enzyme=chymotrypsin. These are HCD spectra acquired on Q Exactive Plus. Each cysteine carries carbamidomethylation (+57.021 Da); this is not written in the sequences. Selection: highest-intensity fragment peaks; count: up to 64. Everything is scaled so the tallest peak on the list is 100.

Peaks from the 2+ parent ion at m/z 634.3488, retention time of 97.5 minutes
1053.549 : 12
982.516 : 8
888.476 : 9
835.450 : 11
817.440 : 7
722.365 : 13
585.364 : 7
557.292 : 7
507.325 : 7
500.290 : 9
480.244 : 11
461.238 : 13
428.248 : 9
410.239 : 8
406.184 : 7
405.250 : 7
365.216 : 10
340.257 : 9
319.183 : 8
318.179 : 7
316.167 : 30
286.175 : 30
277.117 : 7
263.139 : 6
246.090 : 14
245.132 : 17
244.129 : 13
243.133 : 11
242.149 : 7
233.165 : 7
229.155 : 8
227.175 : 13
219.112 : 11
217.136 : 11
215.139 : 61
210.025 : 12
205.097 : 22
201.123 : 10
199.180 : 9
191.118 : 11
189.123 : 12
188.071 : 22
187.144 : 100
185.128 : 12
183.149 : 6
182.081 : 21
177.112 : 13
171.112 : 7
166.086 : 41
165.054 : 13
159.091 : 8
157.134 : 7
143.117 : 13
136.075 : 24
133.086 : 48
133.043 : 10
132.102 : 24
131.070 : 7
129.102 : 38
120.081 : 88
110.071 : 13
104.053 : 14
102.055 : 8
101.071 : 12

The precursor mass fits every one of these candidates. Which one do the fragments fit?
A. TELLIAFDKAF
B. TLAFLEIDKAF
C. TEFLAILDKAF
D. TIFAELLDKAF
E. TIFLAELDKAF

Selected: B, TLAFLEIDKAF.

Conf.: confident
Explained peaks:
mz,ion
102.055,immonium E
120.081,immonium F
166.086,y(1)
187.144,a(2)
215.139,b(2)
219.112,y(2)-H2O
286.175,b(3)
365.216,y(3)
428.248,internal-IDKA
461.238,internal-AFLE
480.244,y(4)
722.365,y(6)
817.440,y(7)-H2O
835.450,y(7)
982.516,y(8)
1053.549,y(9)